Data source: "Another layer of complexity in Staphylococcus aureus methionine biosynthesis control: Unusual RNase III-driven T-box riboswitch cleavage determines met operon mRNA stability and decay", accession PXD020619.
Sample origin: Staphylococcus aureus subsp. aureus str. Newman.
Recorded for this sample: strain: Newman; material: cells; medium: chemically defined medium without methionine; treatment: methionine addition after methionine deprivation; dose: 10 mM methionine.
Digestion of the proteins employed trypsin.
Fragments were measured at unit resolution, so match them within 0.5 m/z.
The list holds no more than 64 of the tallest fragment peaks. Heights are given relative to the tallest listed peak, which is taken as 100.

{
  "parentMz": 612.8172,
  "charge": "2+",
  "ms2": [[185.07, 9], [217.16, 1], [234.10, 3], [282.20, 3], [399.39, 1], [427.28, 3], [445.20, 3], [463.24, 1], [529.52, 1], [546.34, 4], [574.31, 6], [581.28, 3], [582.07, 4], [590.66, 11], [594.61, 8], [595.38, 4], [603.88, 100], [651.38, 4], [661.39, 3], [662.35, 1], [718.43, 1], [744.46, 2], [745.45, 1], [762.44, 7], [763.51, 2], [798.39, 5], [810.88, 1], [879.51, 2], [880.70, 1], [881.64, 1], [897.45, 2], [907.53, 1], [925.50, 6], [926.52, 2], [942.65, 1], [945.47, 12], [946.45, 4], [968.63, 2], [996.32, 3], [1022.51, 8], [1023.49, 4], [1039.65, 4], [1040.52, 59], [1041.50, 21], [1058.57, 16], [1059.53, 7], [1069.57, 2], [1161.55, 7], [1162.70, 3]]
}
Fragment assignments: 185.07 = y1+ +R(+10.01), 463.24 = y3+ +YD, 651.38 = y5+ +ST, 798.39 = y6+ +F, 945.47 = y7+ +F, 1058.57 = y8+ +I, 427.28 = b3+ +R(+10.01)IF, 574.31 = b4+ +F, 661.39 = b5+ +S, 762.44 = b6+ +T, 925.50 = b7+ +Y, 1040.52 = b8+ +D, 282.20 = y2-H2O+, 445.20 = y3-H2O+, 744.46 = b6-H2O+, 907.53 = b7-H2O+, 1022.51 = b8-H2O+, 897.45 = a7+, 603.88 = prec-H2O++, 662.35 = b5+ iso1, 763.51 = b6+ iso1, 926.52 = b7+ iso1, 946.45 = y7+ iso1, 1059.53 = y8+ iso1
Leading candidate: R(+10.01)IFFSTYDR(+10.01)
Probability correct: 99%
Matched intensity: 73% | From protein: 6-phosphogluconate dehydrogenase, decarboxylating (NWMN_2201, A0A0H3KID5) | Neutral mass: 1223.620 Da | Residues whose order the peaks leave open: none